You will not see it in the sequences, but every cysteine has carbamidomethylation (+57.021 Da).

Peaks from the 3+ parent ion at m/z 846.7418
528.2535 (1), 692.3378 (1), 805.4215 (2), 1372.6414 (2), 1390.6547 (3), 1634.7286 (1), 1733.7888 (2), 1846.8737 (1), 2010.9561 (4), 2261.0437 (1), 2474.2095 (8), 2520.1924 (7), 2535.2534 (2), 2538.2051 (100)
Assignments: 692.34: y5+; 805.42: y6+; 2010.96: y17+; 528.25: b4+; 1390.65: b12+; 1634.73: b14+; 1733.79: b15+; 1846.87: b16+; 1372.64: b12-H2O+; 2538.21: prec+
Suggested sequence: IYNHPPHPTM(ox)SVDEVLEM(ox)LQR (90%)
Mods: oxidation on M10 and oxidation on M18
Molecular formula: C110H172N30O35S2
Precursor mass error: -0.3 ppm
Intensity explained: 86%
Cleavages seen: 5 of 20
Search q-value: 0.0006
Protein match: CCR4-NOT transcription complex subunit 1 (Cnot1, Q6ZQ08)
Species: Mus musculus
Measured neutral mass: 2537.204 Da
Stretches of unproven order: I1-H4, P5-V12, D13-E14, E17-R21

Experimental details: Sample from Mus musculus. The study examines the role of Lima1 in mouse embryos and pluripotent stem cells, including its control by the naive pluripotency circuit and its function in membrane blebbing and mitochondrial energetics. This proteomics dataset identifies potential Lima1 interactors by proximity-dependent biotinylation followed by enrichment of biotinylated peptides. Sample details: treatment: proximity-dependent biotinylation of Lima1 interactors; extract: anti-biotin antibody enrichment of biotinylated peptides. Proteolysis was carried out with trypsin. What were the spectra measured on? timsTOF Pro. Peaks come from MaxQuant's processed lists, in which most multiply charged fragments are given as 1+.